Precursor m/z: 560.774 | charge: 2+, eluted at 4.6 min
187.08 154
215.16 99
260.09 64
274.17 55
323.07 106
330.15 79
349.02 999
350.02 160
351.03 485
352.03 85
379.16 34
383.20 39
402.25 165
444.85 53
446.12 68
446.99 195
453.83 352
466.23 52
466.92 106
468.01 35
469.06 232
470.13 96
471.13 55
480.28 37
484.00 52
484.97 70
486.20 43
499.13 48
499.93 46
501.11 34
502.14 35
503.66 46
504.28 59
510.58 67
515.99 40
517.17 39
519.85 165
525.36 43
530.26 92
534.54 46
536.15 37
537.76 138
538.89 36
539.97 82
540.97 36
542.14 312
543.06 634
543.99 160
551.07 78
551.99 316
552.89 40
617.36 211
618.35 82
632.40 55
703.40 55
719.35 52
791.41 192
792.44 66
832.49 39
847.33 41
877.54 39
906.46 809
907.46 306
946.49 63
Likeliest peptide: TLDC(+71.04)SQGAVR, strong
Modified residues: propionamide on C4 | Calculated mass: 1119.5343 Da | Intensity explained: 37% | Bond coverage: 7 of 9 | Protein match: WD repeat domain-containing protein 83 (Wdr83, Q9DAJ4) | Protein positions: 20-29 | Observed mass: 1119.533 Da | Order taken from the database: T1-L2, G7-A8
Fragment annotation:
187.08 154 a2
215.16 99 b2
260.09 64 unknown
274.17 55 y2
323.07 106 unknown
330.15 79 b3
349.02 999 unknown
350.02 160 unknown
351.03 485 unknown
352.03 85 unknown
379.16 34 unknown
383.20 39 unknown
402.25 165 y4
444.85 53 unknown
446.12 68 unknown
446.99 195 unknown
453.83 352 y8++
466.23 52 unknown
466.92 106 unknown
468.01 35 unknown
469.06 232 unknown
470.13 96 unknown
471.13 55 unknown
480.28 37 unknown
484.00 52 unknown
484.97 70 unknown
486.20 43 unknown
499.13 48 unknown
499.93 46 unknown
501.11 34 unknown
502.14 35 unknown
503.66 46 unknown
504.28 59 b4
510.58 67 unknown
515.99 40 unknown
517.17 39 unknown
519.85 165 unknown
525.36 43 unknown
530.26 92 y5
534.54 46 unknown
536.15 37 unknown
537.76 138 unknown
538.89 36 unknown
539.97 82 unknown
540.97 36 unknown
542.14 312 unknown
543.06 634 unknown
543.99 160 unknown
551.07 78 unknown
551.99 316 precursor-H2O++
552.89 40 unknown
617.36 211 y6
618.35 82 y6 iso1
632.40 55 unknown
703.40 55 unknown
719.35 52 b6
791.41 192 y7
792.44 66 y7 iso1
832.49 39 unknown
847.33 41 b8
877.54 39 unknown
906.46 809 y8
907.46 306 y8 iso1
946.49 63 b9

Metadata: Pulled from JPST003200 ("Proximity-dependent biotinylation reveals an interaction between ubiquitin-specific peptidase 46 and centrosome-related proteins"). The biological material was derived from Mus musculus. Recorded for this sample: strain: Neuro2a; material: cells; treatment: biotin; extract: streptavidin pull-down, SDS-PAGE gel slice, in-gel trypsin digest; method: nanoLC C18, LTQ-Orbitrap Velos Pro, data-dependent CID. Digest: trypsin. Fragments were measured at unit resolution, so match them within 0.5 m/z.